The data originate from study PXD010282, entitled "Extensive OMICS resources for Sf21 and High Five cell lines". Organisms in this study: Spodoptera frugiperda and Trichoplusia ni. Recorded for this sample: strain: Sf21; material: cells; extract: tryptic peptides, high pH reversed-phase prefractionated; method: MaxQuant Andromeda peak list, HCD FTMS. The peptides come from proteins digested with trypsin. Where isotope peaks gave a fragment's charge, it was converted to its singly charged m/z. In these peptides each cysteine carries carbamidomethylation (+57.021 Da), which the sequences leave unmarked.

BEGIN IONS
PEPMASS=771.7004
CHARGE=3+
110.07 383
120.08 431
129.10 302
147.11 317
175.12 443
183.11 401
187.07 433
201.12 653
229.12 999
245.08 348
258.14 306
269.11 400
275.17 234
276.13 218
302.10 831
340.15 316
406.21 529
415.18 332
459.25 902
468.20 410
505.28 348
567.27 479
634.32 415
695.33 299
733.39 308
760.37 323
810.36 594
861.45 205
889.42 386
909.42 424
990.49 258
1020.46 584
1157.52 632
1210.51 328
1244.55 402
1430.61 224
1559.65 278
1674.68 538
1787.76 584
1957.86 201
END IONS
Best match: MHAQVQDVGEDLEQVEVMQK
Assignment confidence: 99%
Mods: none
Chemical formula: C96H157N27O35S2
Peptide ends: one end was not made by the enzyme
Stretches of unproven order: M1-H2, G9-D11
Ions assigned: 110.07 imm(H) | 129.10 y1-H2O | 147.11 y1 | 258.14 y2-NH3 | 269.11 b2 | 275.17 y2 | 302.10 internal-GED | 340.15 b3 | 406.21 y3 | 415.18 internal-GEDL | 468.20 b4 | 505.28 y4 | 567.27 b5 | 634.32 y5 | 695.33 b6 | 733.39 y6 | 810.36 b7 | 861.45 y7 | 909.42 b8 | 990.49 y8 | 1210.51 b11